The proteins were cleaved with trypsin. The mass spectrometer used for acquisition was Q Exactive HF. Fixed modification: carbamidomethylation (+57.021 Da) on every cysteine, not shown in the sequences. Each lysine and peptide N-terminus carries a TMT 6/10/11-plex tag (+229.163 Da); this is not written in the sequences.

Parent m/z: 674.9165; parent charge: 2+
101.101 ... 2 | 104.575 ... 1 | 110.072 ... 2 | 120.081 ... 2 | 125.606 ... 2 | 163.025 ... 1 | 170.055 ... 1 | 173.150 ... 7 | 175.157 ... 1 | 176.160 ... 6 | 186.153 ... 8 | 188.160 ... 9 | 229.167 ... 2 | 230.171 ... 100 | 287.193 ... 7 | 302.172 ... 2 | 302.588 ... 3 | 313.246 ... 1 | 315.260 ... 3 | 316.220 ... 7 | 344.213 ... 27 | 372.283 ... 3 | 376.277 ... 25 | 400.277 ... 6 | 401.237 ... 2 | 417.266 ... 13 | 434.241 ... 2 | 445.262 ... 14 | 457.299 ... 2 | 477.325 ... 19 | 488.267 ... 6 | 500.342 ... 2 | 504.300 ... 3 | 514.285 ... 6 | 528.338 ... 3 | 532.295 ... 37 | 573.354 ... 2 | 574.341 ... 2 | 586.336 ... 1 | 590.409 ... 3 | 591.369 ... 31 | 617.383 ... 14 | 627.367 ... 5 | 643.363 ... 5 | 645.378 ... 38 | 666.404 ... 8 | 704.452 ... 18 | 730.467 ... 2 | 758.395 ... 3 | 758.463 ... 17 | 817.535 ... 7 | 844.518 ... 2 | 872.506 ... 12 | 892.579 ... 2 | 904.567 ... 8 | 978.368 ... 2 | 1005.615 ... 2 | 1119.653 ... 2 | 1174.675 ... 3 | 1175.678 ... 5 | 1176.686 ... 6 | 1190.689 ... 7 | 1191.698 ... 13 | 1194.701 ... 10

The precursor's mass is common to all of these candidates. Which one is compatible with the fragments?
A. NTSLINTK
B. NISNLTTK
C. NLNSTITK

Option A. The b and y ions that match come to 13 for A, 6 for B and 7 for C.

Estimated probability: 99%
Ion assignments:
230.171	tag ion
302.172	int(TSL)
316.220	a(1)
344.213	b(1)
376.277	y(1)
417.266	a(2)
445.262	b(2)
477.325	y(2)
504.300	a(3)
514.285	b(3)-H2O
532.295	b(3)
573.354	y(3)-H2O
574.341	y(3)-NH3
591.369	y(3)
617.383	a(4)
627.367	b(4)-H2O
645.378	b(4)
666.404	p-NH3^2
704.452	y(4)
730.467	a(5)
758.463	b(5)
817.535	y(5)
872.506	b(6)
904.567	y(6)
1005.615	y(7)